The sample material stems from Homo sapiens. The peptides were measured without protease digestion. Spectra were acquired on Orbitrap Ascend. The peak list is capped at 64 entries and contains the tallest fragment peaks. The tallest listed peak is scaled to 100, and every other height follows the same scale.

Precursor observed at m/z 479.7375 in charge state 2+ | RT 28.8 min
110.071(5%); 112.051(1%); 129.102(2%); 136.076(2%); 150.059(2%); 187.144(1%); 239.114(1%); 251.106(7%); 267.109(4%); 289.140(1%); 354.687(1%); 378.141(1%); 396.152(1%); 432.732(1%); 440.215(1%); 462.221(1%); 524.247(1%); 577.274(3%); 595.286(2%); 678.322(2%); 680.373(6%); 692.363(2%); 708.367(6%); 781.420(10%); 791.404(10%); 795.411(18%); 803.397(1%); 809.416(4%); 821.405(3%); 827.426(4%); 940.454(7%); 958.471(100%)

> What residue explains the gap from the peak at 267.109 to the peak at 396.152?
It works out to 129.043, which fits glutamate (E) (residue mass 129.043).

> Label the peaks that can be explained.
150.059,y1 +M
251.106,y2 +T
692.363,y6
821.405,y7 +E
267.109,b2 +HE
396.152,b3 +E
524.247,b4 +K
595.286,b5 +A
708.367,b6 +L
354.687,b6^2
809.416,b7 +T
803.397,y7-H2O
378.141,b3-H2O
577.274,b5-H2O
289.140,b5-H2O^2
791.404,b7-H2O
239.114,a2
680.373,a6
781.420,a7
958.471,prec
110.071,imm H

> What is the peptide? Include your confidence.
1. HEEKALTM (confidence 99%)

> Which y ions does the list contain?
y1, y2, y6 and y7.

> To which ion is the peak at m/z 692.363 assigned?
That's y6 at m/z 692.363, in other words the last 6 residues (EKALTM), charge 1+.